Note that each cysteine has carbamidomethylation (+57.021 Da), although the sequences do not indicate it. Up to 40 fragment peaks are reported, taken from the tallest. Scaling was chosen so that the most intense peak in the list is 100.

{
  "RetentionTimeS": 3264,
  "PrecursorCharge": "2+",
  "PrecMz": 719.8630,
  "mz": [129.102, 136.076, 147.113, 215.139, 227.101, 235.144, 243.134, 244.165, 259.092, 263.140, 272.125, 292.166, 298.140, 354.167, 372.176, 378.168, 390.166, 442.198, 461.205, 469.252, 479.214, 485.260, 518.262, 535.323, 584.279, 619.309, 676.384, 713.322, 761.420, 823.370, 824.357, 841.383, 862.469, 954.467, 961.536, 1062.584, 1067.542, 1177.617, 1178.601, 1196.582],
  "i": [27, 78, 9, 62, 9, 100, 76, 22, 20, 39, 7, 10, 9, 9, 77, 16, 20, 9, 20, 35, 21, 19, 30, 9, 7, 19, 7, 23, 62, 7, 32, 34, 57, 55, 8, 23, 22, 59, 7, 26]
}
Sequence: IEELLQEDHNAK
Estimated confidence: 99%
Modified residues: none; Elemental formula: C61H99N17O23; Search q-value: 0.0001; Measured neutral mass: 1437.711 Da; Order not shown by the fragments: I1-E2, H9-A11
Marked peaks:
129.102	y1-H2O+
147.113	y1+
215.139	a2+
243.134	b2+
259.092	internal-EE
354.167	b3-H2O+
372.176	b3+
469.252	y4+
485.260	b4+
584.279	y5+
713.322	y6+
823.370	y7-H2O+
824.357	y7-NH3+
841.383	y7+
954.467	y8+
1067.542	y9+
1196.582	y10+

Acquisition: Peptides were produced with trypsin as the protease. The measurements were made on Q Exactive.